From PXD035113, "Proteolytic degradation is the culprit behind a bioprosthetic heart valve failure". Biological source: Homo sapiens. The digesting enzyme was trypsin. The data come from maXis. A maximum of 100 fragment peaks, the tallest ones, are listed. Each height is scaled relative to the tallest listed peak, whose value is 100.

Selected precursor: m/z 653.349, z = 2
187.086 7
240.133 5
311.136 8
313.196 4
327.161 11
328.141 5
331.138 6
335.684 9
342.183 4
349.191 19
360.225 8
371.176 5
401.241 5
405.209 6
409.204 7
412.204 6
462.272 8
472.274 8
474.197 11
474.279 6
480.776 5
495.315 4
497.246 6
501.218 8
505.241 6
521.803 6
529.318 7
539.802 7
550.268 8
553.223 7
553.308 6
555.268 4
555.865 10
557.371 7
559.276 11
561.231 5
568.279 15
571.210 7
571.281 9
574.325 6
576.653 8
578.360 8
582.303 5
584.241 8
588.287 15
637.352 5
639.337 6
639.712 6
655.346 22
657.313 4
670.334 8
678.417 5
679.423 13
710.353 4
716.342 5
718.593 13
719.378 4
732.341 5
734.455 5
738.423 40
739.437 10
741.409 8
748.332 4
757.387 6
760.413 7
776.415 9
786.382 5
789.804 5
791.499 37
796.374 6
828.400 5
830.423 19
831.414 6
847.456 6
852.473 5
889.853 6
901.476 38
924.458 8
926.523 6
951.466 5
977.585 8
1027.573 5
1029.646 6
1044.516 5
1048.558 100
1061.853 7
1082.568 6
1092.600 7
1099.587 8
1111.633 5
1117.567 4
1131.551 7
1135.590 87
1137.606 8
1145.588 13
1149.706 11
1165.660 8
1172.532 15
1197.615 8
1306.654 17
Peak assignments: 349.191 [y3]; 462.272 [y4]; 738.423 [y6]; 901.476 [y7]; 1048.558 [y8]; 1135.590 [y9]; 405.209 [b3]; 568.279 [b4]; 1117.567 [y9-H2O]; 240.133 [b2-H2O]; 550.268 [b4-H2O]; 561.231 [internal-SFYY]
Best candidate: (+57.02)-LSFYYLIMAK (0.85); none of these (0.15)
Molecular formula: C64H96N12O15S | Calculated monoisotopic mass: 1304.6839 Da | Bonds covered: 6 of 9 | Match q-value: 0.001 | Protein match: Alpha-2-macroglobulin (A2M, P01023) | Taxon: Homo sapiens | Measured neutral mass: 1304.683 Da | Stretches of unproven order: Y5-L6, M8-K10